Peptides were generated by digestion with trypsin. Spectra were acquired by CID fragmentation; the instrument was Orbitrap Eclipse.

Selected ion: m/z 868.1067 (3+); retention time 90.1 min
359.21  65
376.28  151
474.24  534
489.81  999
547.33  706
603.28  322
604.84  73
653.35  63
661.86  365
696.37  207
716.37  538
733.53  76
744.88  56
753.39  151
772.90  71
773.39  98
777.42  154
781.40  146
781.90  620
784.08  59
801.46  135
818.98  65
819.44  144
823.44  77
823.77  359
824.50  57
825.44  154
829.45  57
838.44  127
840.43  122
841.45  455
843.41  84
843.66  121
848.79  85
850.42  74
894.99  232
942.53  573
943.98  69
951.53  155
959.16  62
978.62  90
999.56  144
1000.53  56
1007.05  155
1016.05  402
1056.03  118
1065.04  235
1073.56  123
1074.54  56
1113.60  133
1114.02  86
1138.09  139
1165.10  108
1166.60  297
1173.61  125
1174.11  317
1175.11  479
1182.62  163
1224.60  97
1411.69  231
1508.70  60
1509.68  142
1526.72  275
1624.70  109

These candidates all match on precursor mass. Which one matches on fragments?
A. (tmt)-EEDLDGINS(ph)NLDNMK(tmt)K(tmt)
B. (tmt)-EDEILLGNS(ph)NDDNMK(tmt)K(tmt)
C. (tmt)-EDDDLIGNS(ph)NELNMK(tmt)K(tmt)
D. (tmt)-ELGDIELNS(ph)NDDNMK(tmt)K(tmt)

Candidate B. Matches (b and y ions) = 13 for A, 20 for B, 9 for C and 13 for D.

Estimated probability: 99%
Fragment ions:
376.28 → y1
733.53 → y2
978.62 → y4
489.81 → y4(2+)
547.33 → y5(2+)
604.84 → y6(2+)
661.86 → y7(2+)
943.98 → y12(2+)
1065.04 → y14(2+)
359.21 → b1
474.24 → b2
603.28 → b3
716.37 → b4
829.45 → b5
942.53 → b6
999.56 → b7
1113.60 → b8
1509.68 → b11
1624.70 → b12
1114.02 → b15(2+)
653.35 → y7-NH3(2+)
696.37 → y8-H3PO4(2+)
753.39 → y9-H3PO4(2+)
781.90 → y10-H3PO4(2+)
838.44 → y11-H3PO4(2+)
894.99 → y12-H3PO4(2+)
951.53 → y13-H3PO4(2+)
1016.05 → y14-H3PO4(2+)
1056.03 → y14-H2O(2+)
1073.56 → y15-H3PO4(2+)
1182.62 → b9-H3PO4
1411.69 → b11-H3PO4
1526.72 → b12-H3PO4
801.46 → a5